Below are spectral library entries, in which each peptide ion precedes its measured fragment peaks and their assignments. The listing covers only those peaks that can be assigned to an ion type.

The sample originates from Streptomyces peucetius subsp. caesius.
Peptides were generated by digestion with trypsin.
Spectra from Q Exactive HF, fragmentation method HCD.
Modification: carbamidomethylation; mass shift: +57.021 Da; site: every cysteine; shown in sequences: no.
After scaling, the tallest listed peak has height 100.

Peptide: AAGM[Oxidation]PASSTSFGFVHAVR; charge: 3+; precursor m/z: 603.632
143.082	33	b2
158.093	12	y1-NH3
175.119	77	y1
200.103	100	b3
256.129	15	PAS internal
343.160	13	PASS internal
345.226	15	y3
482.282	30	y4
581.350	21	y5
683.347	14	y13++
728.417	19	y6
731.887	11	y14++
785.441	58	y7
932.507	26	y8
1019.536	36	y9
1120.574	16	y10
1207.635	13	y11
1294.654	27	y12
1365.707	13	y13
Assignment confidence: almost certain

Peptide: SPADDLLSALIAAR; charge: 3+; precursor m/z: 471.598
115.087	5	AA-CO internal
131.082	9	SA-CO internal
141.102	3	PA-CO internal
143.081	4	AA internal
157.097	6	a2
157.134	14	AL-CO internal
158.093	15	y1-NH3
159.076	5	SA internal
169.097	4	PA internal
175.119	46	y1
183.113	6	LS-H2O internal
185.092	7	b2
185.128	14	AL internal
199.180	14	LL-CO internal
201.124	6	LS internal
227.175	9	LL internal
229.131	10	y2-NH3
246.156	15	y2
272.160	8	LSA internal
284.124	20	PAD internal
298.212	5	ALI internal
300.167	10	y3-NH3
302.098	4	ADD internal
317.193	73	y3
344.146	4	DDL internal
353.146	4	b4-H2O
371.156	4	b4
399.152	25	PADD internal
413.251	6	y4-NH3
430.278	100	y4
468.173	9	b5-H2O
486.184	16	b5
512.238	8	PADDL internal
543.362	48	y5
571.272	12	a6
581.258	13	b6-H2O
599.268	26	b6
614.397	20	y6
694.336	4	b7-H2O
701.430	40	y7
712.349	5	b7
781.372	11	b8-H2O
870.418	4	b9
Assignment confidence: almost certain

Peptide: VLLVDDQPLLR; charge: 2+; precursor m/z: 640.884
175.119	21	y1
185.165	100	a2
199.180	9	LL-CO internal
213.160	93	b2
227.176	8	LL internal
326.244	20	b3
498.341	24	y4
609.376	10	y5-NH3
626.399	48	y5
741.422	23	y6
856.452	59	y7
955.521	49	y8
1068.606	40	y9
Assignment confidence: almost certain